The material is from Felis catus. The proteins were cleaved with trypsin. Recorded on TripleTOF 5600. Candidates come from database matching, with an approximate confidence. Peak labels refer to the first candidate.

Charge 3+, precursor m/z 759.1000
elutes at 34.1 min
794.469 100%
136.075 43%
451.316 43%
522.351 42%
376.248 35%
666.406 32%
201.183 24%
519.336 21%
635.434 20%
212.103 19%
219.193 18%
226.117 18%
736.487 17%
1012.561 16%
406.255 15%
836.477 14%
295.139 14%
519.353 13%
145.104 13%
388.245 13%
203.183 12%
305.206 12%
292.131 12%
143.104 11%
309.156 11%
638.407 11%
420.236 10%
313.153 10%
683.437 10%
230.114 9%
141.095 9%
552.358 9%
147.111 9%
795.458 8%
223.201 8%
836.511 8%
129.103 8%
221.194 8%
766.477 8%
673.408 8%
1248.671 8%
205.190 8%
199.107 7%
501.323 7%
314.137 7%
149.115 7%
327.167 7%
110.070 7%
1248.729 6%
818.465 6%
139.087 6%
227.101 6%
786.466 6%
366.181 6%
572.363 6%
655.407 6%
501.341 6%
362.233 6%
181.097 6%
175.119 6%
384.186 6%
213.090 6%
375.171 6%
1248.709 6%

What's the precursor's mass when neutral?
Take the m/z, subtract 1.00728, multiply what remains by 3, and you get 2274.278 Da.

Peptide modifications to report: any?
Yes. Modification list: an iTRAQ 8-plex tag on the N-terminus and an iTRAQ 8-plex tag on K15.

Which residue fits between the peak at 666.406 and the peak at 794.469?
Gap: 128.063 | Match: glutamine (Q) | Residue mass: 128.059

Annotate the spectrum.
- 136.075: imm(Y)
- 226.117: internal-QP
- 384.186: internal-PQTG
- 406.255: b(1)
- 451.316: y(1)
- 501.341: b(2)-18
- 519.336: b(2)
- 522.351: y(2)
- 635.434: y(3)
- 638.407: a(3)
- 666.406: b(3)
- 736.487: y(4)
- 794.469: b(4)
- 1248.671: b(9)

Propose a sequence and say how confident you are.
[+304.2054]-TLFQPQTGAYQTLAK[+304.2054]
P(correct): 99%

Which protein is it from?
SEC24 homolog C, COPII coat complex component (SEC24C, A0ABI7ZV11), residues 696 to 710.

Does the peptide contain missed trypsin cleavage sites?
No missed sites.

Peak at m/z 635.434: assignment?
The signal at m/z 635.434 is annotated y(3): the last 3 residues (LAK), charge 1+.